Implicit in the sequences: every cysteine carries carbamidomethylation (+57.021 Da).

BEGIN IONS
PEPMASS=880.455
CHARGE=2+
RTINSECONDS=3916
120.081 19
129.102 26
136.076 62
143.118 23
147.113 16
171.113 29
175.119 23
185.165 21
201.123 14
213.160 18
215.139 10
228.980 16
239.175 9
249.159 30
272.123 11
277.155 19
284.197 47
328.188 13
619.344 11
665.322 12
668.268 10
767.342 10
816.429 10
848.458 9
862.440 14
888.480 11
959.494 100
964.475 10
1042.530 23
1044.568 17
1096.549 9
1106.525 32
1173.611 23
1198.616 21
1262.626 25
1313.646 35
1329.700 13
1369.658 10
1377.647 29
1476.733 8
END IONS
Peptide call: GILVN[Deamidated]GVM[Oxidation]PGWTLTER
Confidence: 99%
PTMs: deamidation on N5 and oxidation on M8
Molecular formula: C78H126N20O24S
Theoretical neutral mass: 1758.8975 Da
Matched intensity: 58%
Backbone bonds with an ion: 9 of 15
Neutral mass: 1758.895 Da
Residues the ladder does not order: G1-I2, G6-V7, G10-W11, T12-E15
Peak labels: 143.118 = a2, 171.113 = b2, 175.119 = y1, 185.165 = internal LV-CO, 213.160 = internal LV, 215.139 = internal TL, 272.123 = internal VN[Deamidated]G, 284.197 = b3, 328.188 = internal LVN[Deamidated], 619.344 = y5, 848.458 = prec-CH4SO²⁺, 862.440 = y7, 959.494 = y8, 1042.530 = y9-CH4SO, 1106.525 = y9, 1198.616 = y11-CH4SO, 1262.626 = y11, 1313.646 = y12-CH4SO, 1377.647 = y12

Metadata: Experimental condition: organism: Metallosphaera javensis and Candidatus Micrarchaeota ARM-1; material: whole cells; treatment: co-culture with symbiont ARM-1. Digestion was done with trypsin. Fragmentation: HCD; instrument: Orbitrap Exploris 480.